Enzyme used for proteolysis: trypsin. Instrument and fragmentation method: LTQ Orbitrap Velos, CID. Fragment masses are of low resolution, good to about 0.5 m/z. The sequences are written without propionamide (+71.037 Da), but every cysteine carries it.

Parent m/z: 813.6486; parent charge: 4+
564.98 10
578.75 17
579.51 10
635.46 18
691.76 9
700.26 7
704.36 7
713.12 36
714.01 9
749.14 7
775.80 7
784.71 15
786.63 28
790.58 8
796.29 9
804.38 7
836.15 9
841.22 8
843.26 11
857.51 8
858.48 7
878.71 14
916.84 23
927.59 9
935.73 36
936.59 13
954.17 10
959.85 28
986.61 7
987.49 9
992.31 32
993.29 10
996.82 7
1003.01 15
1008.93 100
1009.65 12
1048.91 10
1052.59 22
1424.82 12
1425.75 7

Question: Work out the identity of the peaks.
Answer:
  790.58 y7
  927.59 y8 +H
  1424.82 y13
  713.12 y13^2+
  786.63 y14^2+ +F
  843.26 y15^2+ +L
  992.31 y18^2+ +INA
  1048.91 y19^2+ +I
  836.15 y23^3+
  916.84 y25^3+ +NQ
  959.85 y26^3+ +E
  1008.93 y27^3+ +F
  578.75 b10^2+
  635.46 b11^2+ +I
  691.76 b12^2+ +I
  749.14 b13^2+ +N
  784.71 b14^2+ +A
  841.22 b15^2+ +L
  878.71 y16^2+ or y24^3+
  935.73 y17^2+ or b25^3+
  1425.75 y13 isotope

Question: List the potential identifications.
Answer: PMFENQTNGHIINALFPQSNAHNIDLMGK
How sure: 99%

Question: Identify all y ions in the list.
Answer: y7, y8, y13, y14, y15, y18, y19, y23, y25, y26 and y27.

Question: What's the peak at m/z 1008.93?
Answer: The ion at m/z 1008.93 is y27^3+, corresponding to the last 27 residues (FENQTNGHIINALFPQSNAHNIDLMGK), charge 3+.